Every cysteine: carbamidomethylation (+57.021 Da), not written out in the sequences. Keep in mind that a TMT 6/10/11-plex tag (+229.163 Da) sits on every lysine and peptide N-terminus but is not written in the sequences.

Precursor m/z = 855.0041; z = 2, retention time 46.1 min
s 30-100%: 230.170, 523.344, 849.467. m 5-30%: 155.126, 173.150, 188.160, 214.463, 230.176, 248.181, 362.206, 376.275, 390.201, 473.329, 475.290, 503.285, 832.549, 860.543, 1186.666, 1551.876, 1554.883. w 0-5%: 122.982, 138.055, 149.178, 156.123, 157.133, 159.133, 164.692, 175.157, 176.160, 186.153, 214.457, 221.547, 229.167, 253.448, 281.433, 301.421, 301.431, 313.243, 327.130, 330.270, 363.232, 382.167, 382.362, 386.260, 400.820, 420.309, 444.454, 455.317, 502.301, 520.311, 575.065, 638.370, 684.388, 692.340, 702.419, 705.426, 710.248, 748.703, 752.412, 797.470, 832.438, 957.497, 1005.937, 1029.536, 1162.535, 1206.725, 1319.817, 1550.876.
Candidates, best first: {"CIKPNDFK": 0.99}
Modified residues: only the fixed ones; Mass error: -0.8 ppm; Cleavages seen: 7 of 7; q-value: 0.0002; Taxon: Mus musculus; Stretches of unproven order: none
What each peak is: 230.170 (whole tag), 327.130 (int(PND)), 362.206 (a1), 376.275 (y1), 390.201 (b1), 455.317 (int(KP)), 475.290 (a2), 503.285 (b2), 523.344 (y2), 638.370 (y3), 684.388 (int(KPND)), 752.412 (y4), 832.438 (y5-NH3), 832.549 (a3), 849.467 (y5), 860.543 (b3), 1186.666 (b6), 1206.725 (y6), 1319.817 (y7)

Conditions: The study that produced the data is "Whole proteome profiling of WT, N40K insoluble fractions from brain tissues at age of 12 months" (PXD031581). Sample species: Mus musculus. Sample conditions: run type: fraction series; material: hippocampus; time: 12 months of age; extract: RIPA-insoluble fraction (8 M urea, 2% SDS); tmt mix: wild type and N40K transgenic; fraction: 25. The proteins were cleaved with trypsin. Acquisition: HCD on Q Exactive HF.